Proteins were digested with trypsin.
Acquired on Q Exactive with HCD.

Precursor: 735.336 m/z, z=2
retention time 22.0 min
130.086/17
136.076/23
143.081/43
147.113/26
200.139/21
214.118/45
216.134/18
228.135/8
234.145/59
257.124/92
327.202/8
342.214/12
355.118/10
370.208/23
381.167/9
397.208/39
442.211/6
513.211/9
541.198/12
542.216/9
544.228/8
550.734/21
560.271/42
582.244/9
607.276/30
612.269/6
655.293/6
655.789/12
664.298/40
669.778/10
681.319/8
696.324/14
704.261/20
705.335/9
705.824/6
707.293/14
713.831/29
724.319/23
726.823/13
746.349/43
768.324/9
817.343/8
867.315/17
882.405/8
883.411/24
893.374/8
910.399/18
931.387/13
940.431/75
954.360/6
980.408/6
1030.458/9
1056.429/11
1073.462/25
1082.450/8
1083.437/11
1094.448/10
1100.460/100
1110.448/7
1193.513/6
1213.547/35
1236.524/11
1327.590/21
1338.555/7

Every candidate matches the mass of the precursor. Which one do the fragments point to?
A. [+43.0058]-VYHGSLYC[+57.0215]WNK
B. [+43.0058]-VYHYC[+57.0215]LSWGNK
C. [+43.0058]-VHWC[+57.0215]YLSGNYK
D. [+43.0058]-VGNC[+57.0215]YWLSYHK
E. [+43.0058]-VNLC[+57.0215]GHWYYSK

E, sequence [+43.0058]-VNLC[+57.0215]GHWYYSK.

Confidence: 0.85
Labelled peaks: y1 (147.113), y2 (234.145), y3 (397.208), y4 (560.271), y5 (746.349), y6 (883.411), y6^2 (442.211), y7 (940.431), y8 (1100.460), y8^2 (550.734), y9 (1213.547), y9^2 (607.276), y10 (1327.590), y10^2 (664.298), b1 (143.081), b2 (257.124), b3 (370.208), b6 (724.319), b7 (910.399), b8 (1073.462), b9 (1236.524), y1-NH3 (130.086), y2-H2O (216.134), y8-H2O (1082.450), y8-NH3 (1083.437), y8-NH3^2 (542.216), y10-H2O^2 (655.293), y10-NH3^2 (655.789), b4-NH3 (513.211), b6-NH3 (707.293), b7-NH3 (893.374), b8-NH3 (1056.429), a3 (342.214), a6 (696.324), a7 (882.405), precursor-NH3^2 (726.823), internal-NL-CO (200.139), internal-NL (228.135), internal-C[+57.0215]GH (355.118), internal-GHW (381.167), internal-C[+57.0215]GHW (541.198), internal-GHWY (544.228), Imm-Y (136.076)